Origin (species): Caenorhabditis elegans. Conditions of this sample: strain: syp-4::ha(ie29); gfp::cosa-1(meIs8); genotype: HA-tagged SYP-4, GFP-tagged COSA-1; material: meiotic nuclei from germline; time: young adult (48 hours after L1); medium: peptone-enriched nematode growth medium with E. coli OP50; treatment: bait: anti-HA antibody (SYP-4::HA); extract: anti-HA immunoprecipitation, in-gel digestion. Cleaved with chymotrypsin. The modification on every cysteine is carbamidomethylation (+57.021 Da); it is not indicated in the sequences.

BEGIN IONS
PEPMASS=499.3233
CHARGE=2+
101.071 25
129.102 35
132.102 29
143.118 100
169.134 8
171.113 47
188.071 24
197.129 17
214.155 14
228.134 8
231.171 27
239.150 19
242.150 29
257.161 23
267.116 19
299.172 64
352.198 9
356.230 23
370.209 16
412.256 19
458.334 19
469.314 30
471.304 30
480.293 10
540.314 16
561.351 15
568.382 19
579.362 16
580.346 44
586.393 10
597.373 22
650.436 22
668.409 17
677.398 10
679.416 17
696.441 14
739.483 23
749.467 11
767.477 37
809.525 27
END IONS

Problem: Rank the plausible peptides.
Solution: AVQIQKVVL (99%)

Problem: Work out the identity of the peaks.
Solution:
101.071	imm(Q)
132.102	y1
143.118	a2
171.113	b2
214.155	internal QI-CO
228.134	internal VQ
231.171	y2
242.150	internal QI
257.161	internal QK
299.172	b3
356.230	internal QKV
370.209	internal QIQ
412.256	b4
458.334	y4
469.314	internal IQKV
540.314	b5
586.393	y5
668.409	b6
739.483	a7
749.467	b7-H2O
767.477	b7